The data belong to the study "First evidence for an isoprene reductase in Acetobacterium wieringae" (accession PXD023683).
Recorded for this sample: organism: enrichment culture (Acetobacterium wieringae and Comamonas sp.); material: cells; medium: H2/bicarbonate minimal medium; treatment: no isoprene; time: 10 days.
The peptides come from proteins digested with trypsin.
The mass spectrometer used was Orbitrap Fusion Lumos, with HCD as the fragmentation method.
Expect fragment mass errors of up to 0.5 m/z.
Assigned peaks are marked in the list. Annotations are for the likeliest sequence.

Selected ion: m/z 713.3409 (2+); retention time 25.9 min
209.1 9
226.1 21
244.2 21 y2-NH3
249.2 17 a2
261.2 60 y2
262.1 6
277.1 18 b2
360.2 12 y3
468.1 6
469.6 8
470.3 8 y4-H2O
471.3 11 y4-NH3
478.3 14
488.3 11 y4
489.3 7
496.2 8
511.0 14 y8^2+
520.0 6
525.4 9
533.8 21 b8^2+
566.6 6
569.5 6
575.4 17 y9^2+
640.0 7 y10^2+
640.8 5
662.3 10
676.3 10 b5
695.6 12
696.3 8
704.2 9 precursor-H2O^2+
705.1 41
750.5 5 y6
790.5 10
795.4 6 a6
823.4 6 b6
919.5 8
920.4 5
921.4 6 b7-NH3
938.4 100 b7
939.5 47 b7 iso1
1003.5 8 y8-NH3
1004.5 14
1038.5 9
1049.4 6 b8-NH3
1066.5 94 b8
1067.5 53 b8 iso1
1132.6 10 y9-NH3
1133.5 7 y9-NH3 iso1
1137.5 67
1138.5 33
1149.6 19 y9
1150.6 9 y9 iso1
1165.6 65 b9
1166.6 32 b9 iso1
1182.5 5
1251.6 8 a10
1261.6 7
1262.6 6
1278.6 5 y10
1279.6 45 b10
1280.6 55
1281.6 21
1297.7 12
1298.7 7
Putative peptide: FEENRFDQVNK
Certainty: secure
Modifications: none | Share of listed intensity explained: 64% | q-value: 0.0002 | Stretches of unproven order: N4-R5